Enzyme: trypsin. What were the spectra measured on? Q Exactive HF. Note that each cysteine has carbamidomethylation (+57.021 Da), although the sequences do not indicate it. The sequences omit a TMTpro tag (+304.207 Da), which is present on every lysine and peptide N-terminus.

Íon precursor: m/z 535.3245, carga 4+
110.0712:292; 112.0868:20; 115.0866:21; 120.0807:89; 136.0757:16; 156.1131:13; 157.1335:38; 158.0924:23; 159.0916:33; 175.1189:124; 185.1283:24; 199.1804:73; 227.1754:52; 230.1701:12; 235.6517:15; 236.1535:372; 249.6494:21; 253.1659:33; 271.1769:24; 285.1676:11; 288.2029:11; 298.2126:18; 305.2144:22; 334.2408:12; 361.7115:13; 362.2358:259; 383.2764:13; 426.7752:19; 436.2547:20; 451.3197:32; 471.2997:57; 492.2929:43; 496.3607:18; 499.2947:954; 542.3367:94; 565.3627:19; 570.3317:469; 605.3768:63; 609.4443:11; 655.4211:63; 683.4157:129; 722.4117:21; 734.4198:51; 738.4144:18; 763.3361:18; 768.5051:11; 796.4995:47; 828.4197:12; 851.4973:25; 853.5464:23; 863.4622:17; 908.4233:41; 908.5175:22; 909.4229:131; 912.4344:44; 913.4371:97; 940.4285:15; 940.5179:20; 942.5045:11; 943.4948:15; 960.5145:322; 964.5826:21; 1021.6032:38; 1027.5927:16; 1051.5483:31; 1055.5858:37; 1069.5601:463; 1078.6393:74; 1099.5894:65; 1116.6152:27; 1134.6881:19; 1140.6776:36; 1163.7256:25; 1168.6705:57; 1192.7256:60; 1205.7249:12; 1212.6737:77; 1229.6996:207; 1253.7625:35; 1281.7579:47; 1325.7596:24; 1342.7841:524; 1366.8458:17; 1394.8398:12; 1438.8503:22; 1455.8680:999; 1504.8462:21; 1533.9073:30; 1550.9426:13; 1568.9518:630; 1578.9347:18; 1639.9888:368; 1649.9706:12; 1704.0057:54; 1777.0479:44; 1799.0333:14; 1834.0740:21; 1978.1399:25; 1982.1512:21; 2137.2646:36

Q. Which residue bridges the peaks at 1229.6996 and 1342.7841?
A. A difference of 113.0845 is observed; it matches leucine or isoleucine (L/I), residue mass 113.0841.

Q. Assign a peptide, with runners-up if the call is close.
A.
- GHALLILRPEELGFLR (confident)

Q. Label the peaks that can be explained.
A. 175.1189 y1, 288.2029 y2, 492.2929 y4, 605.3768 y5, 734.4198 y6, 863.4622 y7, 960.5145 y8, 1116.6152 y9, 1229.6996 y10, 1342.7841 y11, 1455.8680 y12, 1568.9518 y13, 1639.9888 y14, 1777.0479 y15, 362.2358 b1, 499.2947 b2, 570.3317 b3, 683.4157 b4, 796.4995 b5, 1533.9073 b11, 1704.0057 b13, 158.0924 y1-NH3, 271.1769 y2-NH3, 942.5045 y8-H2O, 943.4948 y8-NH3, 1099.5894 y9-NH3, 1212.6737 y10-NH3, 1325.7596 y11-NH3, 1438.8503 y12-NH3, 1550.9426 y13-H2O, 334.2408 a1, 471.2997 a2, 542.3367 a3, 655.4211 a4, 768.5051 a5, 157.1335 internal AL-CO, 185.1283 internal AL, 199.1804 internal LL-CO, 227.1754 internal LL, 298.2126 internal ALL, 383.2764 internal ILR, 496.3607 internal LILR, 110.0712 H immonium, 112.0868 R-NH3 immonium, 120.0807 F immonium, 305.2144 whole tag

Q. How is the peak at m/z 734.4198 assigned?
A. The peak at m/z 734.4198 is y6: the last 6 residues (ELGFLR), charge 1+.

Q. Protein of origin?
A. ATP-dependent RNA helicase (Ddx18, Q5XHY0), residues 528 to 543.

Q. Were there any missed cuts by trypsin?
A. None present.